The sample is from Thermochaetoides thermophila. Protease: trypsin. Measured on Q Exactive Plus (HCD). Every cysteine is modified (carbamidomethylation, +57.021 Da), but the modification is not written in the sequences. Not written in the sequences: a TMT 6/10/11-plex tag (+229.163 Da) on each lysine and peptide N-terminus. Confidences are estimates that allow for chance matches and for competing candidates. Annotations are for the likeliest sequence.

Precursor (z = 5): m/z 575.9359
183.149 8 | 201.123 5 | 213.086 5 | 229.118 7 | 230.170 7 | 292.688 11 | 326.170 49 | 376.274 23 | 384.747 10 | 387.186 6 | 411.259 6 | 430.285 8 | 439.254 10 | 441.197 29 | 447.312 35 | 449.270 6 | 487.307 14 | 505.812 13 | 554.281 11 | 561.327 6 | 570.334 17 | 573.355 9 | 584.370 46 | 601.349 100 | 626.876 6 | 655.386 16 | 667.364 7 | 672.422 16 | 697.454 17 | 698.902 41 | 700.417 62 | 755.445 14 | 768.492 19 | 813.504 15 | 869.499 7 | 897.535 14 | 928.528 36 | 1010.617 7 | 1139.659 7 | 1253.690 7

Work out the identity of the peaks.
201.123 = int. IS | 213.086 = int. DP | 229.118 = int. ID | 230.170 = tag ion | 292.688 = y3^2 | 326.170 = int. IDP | 376.274 = y1 | 384.747 = y5^2 | 387.186 = int. SGIE | 430.285 = b2 | 439.254 = int. IDPL | 441.197 = int. DPLD | 447.312 = y2 | 449.270 = y6^2 | 487.307 = b3 | 505.812 = y7^2 | 561.327 = y8-H2O^2 | 570.334 = y8^2 | 573.355 = a4 | 584.370 = y3 | 601.349 = b4 | 626.876 = y9^2 | 655.386 = y10^2 | 672.422 = a5 | 697.454 = y4 | 698.902 = y11^2 | 700.417 = b5 | 755.445 = y12^2 | 768.492 = y5 | 813.504 = b6 | 869.499 = y14^2 | 897.535 = y6 | 928.528 = b7 | 1010.617 = y7 | 1139.659 = y8 | 1253.690 = b10

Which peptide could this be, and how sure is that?
SLGNVIDPLDIISGIELEALHAK, probability 0.99

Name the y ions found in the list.
y1, y2, y3, y4, y5, y6, y7, y8, y9, y10, y11, y12 and y14.

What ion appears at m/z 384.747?
Peak at m/z 384.747, assigned y5^2: the last 5 residues (ALHAK), charge 2+.

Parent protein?
Valine--tRNA ligase, mitochondrial (CTHT_0011860, G0S102, Chaetomium thermophilum), residues 631 to 653.

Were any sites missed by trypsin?
Count: 0.